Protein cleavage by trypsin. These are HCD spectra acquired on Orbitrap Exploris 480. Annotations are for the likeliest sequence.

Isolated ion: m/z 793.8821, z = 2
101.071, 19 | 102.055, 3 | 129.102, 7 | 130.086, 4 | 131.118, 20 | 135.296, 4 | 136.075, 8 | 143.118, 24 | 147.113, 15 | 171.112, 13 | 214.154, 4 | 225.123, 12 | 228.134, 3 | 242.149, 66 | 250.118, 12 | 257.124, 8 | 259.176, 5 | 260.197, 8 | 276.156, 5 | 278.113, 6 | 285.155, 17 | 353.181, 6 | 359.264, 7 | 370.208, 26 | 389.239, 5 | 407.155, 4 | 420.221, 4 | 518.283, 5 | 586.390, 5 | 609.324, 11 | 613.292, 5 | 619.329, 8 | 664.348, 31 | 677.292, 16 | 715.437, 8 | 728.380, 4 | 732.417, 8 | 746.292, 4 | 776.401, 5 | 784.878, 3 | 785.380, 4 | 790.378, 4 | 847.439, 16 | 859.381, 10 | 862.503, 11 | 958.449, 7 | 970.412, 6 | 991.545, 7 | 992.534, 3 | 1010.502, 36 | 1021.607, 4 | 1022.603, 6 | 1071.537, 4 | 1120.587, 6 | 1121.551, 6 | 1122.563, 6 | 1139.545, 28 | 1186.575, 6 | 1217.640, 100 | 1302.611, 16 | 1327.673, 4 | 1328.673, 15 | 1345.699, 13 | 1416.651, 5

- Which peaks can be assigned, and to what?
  {"147.113": "y1 +K", "276.156": "y2 +E", "389.239": "y3 +I", "518.283": "y4 +E", "619.329": "y5 +T", "732.417": "y6 +L", "847.439": "y7 +D", "1010.502": "y8 +Y", "1139.545": "y9 +E", "1302.611": "y10 +Y", "1416.651": "y11 +N", "171.112": "b2 +GL", "285.155": "b3 +N", "129.102": "y1-H2O", "130.086": "y1-NH3", "143.118": "a2", "784.878": "precursor-H2O++", "407.155": "int NYE", "102.055": "imm. E", "136.075": "imm. Y", "785.380": "precursor-H2O++ 13C"}

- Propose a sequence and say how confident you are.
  {"GLNYEYDLTEIEK": "99%"}
Likely interfering peptide: LQQPEEFENIVIK [z=2] - b2 242.149, y2 260.197, y3 359.264, b3 370.208, y5 586.390, y6 715.437, y7 862.503, y8 991.545, y9 1120.587, y10 1217.640, y11 1345.699